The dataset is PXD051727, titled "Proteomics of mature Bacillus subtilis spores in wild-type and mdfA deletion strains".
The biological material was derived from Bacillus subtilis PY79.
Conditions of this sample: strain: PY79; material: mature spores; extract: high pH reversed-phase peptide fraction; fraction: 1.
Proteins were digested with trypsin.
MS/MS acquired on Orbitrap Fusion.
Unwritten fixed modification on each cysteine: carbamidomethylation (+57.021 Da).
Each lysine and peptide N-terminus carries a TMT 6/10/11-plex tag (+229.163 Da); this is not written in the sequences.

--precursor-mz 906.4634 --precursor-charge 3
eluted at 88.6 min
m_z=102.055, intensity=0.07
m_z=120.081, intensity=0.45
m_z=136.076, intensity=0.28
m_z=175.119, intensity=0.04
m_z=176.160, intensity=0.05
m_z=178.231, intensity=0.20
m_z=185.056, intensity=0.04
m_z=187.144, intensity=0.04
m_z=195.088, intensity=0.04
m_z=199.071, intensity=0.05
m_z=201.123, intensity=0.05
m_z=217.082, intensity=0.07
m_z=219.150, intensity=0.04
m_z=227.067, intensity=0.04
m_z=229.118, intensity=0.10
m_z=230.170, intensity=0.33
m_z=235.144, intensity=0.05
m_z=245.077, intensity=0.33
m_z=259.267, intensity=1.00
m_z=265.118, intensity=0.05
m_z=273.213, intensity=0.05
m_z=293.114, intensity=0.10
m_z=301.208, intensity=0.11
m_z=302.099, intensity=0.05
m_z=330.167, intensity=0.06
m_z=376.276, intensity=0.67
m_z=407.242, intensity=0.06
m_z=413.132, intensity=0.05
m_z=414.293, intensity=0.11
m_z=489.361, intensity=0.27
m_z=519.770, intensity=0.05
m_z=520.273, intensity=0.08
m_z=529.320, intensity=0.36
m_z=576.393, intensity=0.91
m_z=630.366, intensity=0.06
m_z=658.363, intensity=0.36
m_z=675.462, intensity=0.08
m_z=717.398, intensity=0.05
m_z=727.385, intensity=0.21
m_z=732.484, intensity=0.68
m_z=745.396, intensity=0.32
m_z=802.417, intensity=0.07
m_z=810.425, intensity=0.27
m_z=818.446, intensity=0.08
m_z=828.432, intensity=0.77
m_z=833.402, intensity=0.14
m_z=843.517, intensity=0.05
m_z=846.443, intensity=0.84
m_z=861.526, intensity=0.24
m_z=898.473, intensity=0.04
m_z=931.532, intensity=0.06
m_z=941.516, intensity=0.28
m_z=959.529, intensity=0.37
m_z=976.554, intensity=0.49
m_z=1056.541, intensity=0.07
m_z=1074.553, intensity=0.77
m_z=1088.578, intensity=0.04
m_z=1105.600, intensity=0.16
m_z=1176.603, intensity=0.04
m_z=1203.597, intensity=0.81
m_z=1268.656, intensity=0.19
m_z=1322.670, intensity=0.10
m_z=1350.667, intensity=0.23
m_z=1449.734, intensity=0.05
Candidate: AIDESTIDEFVYEN[Deamidated]EGVSLK (99%)
Elemental formula: C115[13C]8H191N23[15N]2O43
Precursor error: -1.9 ppm
Bonds covered: 19 of 19
From protein: Biotin carboxyl carrier protein of acetyl-CoA carboxylase (accB, P49786)
Protein positions: 13-32
Species: Bacillus subtilis
Observed mass: 2716.368 Da
Order not fixed by the main ion series: none
Assignments: y3 at 576.393 | b6 at 846.443 | b9 at 1203.597 | b6-18 at 828.432 | b8 at 1074.553 | y5 at 732.484 | y1 at 376.276 | y7 at 976.554 | imm F at 120.081 | b7 at 959.529 | b3 at 529.320 | b4 at 658.363 | intact tag at 230.170 | internal DE at 245.077 | b5 at 745.396 | b7-18 at 941.516 | imm Y at 136.076 | y2 at 489.361 | y6 at 861.526 | b10 at 1350.667 | b5-18 at 727.385 | y9 at 1268.656 | y8 at 1105.600 | b2 at 414.293 | b1 at 301.208 | internal YE at 293.114 | internal ID at 229.118 | a10 at 1322.670 | y4 at 675.462 | a6 at 818.446 | internal ES at 217.082 | imm E at 102.055 | b8-18 at 1056.541 | a4 at 630.366 | a7 at 931.532 | internal TID at 330.167 | internal N[Deamidated]EG at 302.099 | b11 at 1449.734 | internal ES-18 at 199.071 | a1 at 273.213 | internal SL at 201.123 | a5 at 717.398 | y6-18 at 843.517 | internal YE-28 at 265.118 | internal DE-18 at 227.067 | y8-17 at 1088.578